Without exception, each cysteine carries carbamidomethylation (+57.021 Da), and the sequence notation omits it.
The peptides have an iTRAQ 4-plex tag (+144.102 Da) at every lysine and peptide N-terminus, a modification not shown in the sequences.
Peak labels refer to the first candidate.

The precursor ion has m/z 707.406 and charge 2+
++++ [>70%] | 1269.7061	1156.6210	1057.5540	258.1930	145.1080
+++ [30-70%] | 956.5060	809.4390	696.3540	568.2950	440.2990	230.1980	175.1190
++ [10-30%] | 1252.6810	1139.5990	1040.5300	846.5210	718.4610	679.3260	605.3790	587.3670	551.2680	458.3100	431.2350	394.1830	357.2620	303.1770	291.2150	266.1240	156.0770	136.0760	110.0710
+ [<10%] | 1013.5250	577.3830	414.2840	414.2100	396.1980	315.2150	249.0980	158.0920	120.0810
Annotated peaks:
175.1190  y1 +R
303.1770  y2 +Q
431.2350  y3 +Q
568.2950  y4 +H
696.3540  y5 +Q
809.4390  y6 +L
956.5060  y7 +F
1057.5540  y8 +T
1156.6210  y9 +V
258.1930  b1 +L
357.2620  b2 +V
458.3100  b3 +T
605.3790  b4 +F
718.4610  b5 +L
846.5210  b6 +Q
158.0920  y1-NH3
414.2100  y3-NH3
551.2680  y4-NH3
679.3260  y5-NH3
1040.5300  y8-NH3
1139.5990  y9-NH3
440.2990  b3-H2O
587.3670  b4-H2O
230.1980  a1
577.3830  a4
266.1240  int(QH)
394.1830  int(QHQ)
110.0710  imm. H
120.0810  imm. F
145.1080  cleaved tag
Possible sequences: {"LVTFLQHQQR": "99%"}
Molecular formula: C61[13C]3H104N19[15N]O16
Cleavages seen: 9 of 9
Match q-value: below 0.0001
Source protein: 1-phosphatidylinositol 4,5-bisphosphate phosphodiesterase delta-1 (Plcd1, Q8R3B1)
Location: 233-242
Taxon: Mus musculus
Order not fixed by the main ion series: none

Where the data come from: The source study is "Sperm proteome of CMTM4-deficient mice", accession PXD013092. Sample from Mus musculus. Protein digestion was performed with trypsin. Spectra were acquired on Q Exactive.